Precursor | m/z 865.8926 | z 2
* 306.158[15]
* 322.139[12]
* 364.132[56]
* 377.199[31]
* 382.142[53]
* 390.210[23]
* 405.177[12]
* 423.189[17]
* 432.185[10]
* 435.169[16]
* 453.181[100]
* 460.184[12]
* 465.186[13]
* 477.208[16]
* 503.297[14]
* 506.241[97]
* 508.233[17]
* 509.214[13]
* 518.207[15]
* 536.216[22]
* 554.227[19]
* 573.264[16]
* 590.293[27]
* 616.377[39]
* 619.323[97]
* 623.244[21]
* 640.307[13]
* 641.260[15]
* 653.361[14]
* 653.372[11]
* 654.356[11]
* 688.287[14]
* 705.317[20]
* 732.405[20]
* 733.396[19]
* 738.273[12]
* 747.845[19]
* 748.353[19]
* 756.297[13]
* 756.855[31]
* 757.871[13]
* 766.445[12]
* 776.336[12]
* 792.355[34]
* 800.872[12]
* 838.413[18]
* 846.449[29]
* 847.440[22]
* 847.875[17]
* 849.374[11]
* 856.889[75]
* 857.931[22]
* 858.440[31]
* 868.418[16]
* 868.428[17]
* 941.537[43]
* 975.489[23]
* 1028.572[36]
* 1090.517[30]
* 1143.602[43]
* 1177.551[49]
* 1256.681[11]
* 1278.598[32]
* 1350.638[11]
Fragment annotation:
* 453.181 = b4
* 506.241 = y4
* 619.323 = y5
* 856.889 = precursor-18(2+)
* 364.132 = b3-18
* 382.142 = b3
* 1177.551 = y10
* 1278.598 = y11
* 756.855 = y13(2+)
* 377.199 = y3
* 1090.517 = y9
* 846.449 = y7
* 975.489 = y8
* 536.216 = b5-18
* 623.244 = b6-18
* 732.405 = y6
* 554.227 = b5
* 748.353 = y13-18(2+) M+1
* 747.845 = y13-18(2+)
* 423.189 = internal SYAT
* 435.169 = b4-18
* 641.260 = b6
* 306.158 = y2
* 756.297 = b7
* 738.273 = b7-18
* 322.139 = internal SYA
Candidate: MSYATSDENIIEAMR 0.99
Mods: none
Molecular formula: C71H115N19O27S2
Calculated monoisotopic mass: 1729.7651 Da
Intensity explained: 56%
Bonds covered: 12 of 14
Measured neutral mass: 1729.771 Da
Residues whose order the peaks leave open: M1-S2, M14-R15

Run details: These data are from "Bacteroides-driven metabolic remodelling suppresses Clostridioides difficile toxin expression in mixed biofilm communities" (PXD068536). Organism(s): Phocaeicola dorei CL02T00C15. Sample conditions: strain: CL02T00C15; medium: SAB+ broth. Enzyme: trypsin. Spectra were acquired on timsTOF Pro.